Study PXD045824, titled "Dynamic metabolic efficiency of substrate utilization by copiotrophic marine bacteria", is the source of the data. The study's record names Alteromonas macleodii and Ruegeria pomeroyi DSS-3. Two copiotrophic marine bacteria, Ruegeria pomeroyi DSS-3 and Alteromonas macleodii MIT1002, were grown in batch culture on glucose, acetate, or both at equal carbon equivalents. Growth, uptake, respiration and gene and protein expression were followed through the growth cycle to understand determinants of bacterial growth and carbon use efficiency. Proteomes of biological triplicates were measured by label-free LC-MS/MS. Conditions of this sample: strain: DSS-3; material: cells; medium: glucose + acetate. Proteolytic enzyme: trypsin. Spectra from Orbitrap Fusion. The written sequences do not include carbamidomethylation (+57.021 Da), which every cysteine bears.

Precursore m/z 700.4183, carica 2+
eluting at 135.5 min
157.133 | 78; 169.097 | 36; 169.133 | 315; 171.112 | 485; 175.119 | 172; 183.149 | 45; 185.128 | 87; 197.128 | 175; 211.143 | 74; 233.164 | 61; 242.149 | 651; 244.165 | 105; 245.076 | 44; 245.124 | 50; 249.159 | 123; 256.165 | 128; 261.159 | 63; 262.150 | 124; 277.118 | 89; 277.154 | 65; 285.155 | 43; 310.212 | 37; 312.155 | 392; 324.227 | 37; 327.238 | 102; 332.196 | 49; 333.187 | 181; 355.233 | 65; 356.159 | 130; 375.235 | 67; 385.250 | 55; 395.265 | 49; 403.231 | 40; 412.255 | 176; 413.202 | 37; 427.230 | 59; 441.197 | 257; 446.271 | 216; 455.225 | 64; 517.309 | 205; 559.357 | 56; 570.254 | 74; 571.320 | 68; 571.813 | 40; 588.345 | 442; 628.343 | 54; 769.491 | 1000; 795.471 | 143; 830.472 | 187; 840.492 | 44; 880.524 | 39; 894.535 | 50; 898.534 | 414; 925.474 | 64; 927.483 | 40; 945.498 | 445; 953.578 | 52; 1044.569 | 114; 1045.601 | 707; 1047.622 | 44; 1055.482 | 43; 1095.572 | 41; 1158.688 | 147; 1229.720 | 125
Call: VAALFEPLLALSR
Chance of being right: 99%
Could also be: none
Error: -1.0 ppm
Intensity explained: 55%
Bonds covered: 10 of 12
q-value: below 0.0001
Species: Ruegeria pomeroyi
Neutral mass: 1398.822 Da
Residues whose order the peaks leave open: V1-A2, P7-L8
Ion assignments:
- 157.133: int. AL-CO
- 171.112: b2+
- 175.119: y1+
- 183.149: int. PL-CO
- 185.128: int. AL
- 211.143: int. PL
- 233.164: int. LF-CO
- 242.149: b3+
- 245.124: y2-NH3+
- 256.165: int. AAL
- 261.159: int. LF
- 262.150: y2+
- 277.118: int. FE
- 324.227: int. PLL
- 327.238: a4+
- 332.196: int. ALF
- 355.233: b4+
- 375.235: y3+
- 385.250: y7++
- 395.265: int. PLLA
- 403.231: int. AALF
- 446.271: y4+
- 559.357: y5+
- 769.491: y7+
- 880.524: y8-H2O+
- 898.534: y8+
- 1045.601: y9+
- 1158.688: y10+
- 1229.720: y11+
Likely co-fragmented peptide: IGGGVAGDVGAALGLVGINVPAPK (3+), giving y2+ 244.165, b4+ 285.155, y4+ 412.255, y8+ 795.471, y9+ 894.535, b12+ 925.474, b14+ 1095.572